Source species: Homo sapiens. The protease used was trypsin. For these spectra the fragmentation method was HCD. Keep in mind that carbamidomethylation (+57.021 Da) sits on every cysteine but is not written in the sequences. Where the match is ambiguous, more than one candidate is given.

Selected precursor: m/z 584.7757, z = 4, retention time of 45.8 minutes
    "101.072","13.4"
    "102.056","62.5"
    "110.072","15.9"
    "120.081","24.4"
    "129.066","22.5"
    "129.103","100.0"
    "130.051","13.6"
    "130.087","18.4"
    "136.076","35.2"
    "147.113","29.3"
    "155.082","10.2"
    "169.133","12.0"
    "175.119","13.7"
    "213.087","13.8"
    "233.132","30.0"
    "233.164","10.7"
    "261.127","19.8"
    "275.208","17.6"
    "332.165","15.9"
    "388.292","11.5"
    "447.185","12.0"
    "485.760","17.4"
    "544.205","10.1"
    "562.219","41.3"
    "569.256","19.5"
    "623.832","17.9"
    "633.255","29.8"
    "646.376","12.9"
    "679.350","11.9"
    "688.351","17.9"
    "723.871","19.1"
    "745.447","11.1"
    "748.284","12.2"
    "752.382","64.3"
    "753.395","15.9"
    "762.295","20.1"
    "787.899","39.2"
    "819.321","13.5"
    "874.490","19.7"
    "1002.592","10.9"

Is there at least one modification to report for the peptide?
Yes, specifically oxidation on M1.

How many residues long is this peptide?
Residue count: 21.

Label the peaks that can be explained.
y1 +K 147.113
y2 +K 275.208
y3 +L 388.292
y5 +EE 646.376
y6 +V 745.447
y7 +E 874.490
y8 +K 1002.592
y10++ +DE 623.832
y11++ +E 688.351
y12++ +A 723.871
y13++ +G 752.382
y14++ +A 787.899
b2 +M[+15.9949]L 261.127
b3 +A 332.165
b5 +DD 562.219
b6 +A 633.255
b7 +E 762.295
y1-H2O 129.103
y1-NH3 130.087
y11-H2O++ 679.350
b5-H2O 544.205
b6-CH4SO 569.256
a2 233.132
AG-CO internal 101.072
AG internal 129.066
imm. E 102.056

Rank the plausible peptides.
M[+15.9949]LADDAEAGAEDEKEVEELKK
Confidence: confident, 99%

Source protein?
Zinc finger CCCH domain-containing protein 4 (ZC3H4, Q9UPT8), residues 481 to 501.

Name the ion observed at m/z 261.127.
The ion b2 accounts for m/z 261.127: the first 2 residues (ML), charge 1+.